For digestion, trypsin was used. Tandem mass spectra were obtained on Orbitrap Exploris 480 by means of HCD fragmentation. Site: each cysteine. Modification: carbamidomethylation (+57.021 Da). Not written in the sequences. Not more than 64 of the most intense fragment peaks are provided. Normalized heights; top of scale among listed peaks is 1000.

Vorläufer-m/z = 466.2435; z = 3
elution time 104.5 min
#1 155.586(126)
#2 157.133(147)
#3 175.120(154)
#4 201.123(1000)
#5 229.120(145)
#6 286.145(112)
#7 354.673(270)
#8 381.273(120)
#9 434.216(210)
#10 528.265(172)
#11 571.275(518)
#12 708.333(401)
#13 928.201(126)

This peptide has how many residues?
It contains 12 residues.

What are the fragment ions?
175.120 is y1; 434.216 is y4; 571.275 is y5; 286.145 is y5++; 708.333 is y6; 354.673 is y6++; 528.265 is y9++; 229.120 is b2; 201.123 is a2

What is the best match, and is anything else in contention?
DLLAYLHHMAGR
Certainty: high

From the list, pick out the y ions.
y1, y4, y5, y6 and y9.

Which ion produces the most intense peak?
The peak at m/z 201.123 is a2: the first 2 residues (DL), charge 1+, minus CO.